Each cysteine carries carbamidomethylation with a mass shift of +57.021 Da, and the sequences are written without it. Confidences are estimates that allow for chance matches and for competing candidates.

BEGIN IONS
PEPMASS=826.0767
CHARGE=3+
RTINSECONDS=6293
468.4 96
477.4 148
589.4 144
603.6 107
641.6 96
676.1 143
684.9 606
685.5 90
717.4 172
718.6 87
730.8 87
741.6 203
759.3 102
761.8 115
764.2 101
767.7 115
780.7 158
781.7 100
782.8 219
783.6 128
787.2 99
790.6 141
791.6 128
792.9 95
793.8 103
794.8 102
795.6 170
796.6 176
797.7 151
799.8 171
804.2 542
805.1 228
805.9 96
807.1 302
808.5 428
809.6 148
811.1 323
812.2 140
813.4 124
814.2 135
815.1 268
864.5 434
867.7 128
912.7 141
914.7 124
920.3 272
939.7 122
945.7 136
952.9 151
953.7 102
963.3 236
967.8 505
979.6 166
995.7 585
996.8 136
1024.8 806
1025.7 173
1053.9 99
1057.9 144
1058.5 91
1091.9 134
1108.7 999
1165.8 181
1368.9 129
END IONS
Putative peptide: LAMLRSESGYPYIMFQDNVNK - 70% / LAMIRSESGYPYIMFQDNVNK - 15%
Mass alone cannot separate the I and L versions.
Annotation under the best match:
  589.4 y5
  603.6 b11^2+
  676.1 b12-18^2+ or y11-18^2+
  684.9 y11^2+ or b12^2+
  717.4 y6
  741.6 b13^2+
  807.1 b14^2+
  864.5 y7
  995.7 y8
  996.8 y8 13C
  1024.8 y17^2+
  1108.7 y9 or b10
  1165.8 b20^2+
  1368.9 y11 or b12

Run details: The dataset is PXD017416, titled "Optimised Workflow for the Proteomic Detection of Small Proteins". The sample was taken from Bacillus subtilis subsp. subtilis str. 168. The sample: strain: 168 trp+; material: cells; extract: Lys-C digest; method: LTQ Orbitrap Elite, CID. Fragmentation type: CID. Low-resolution MS/MS; allow 0.5 m/z on fragment masses.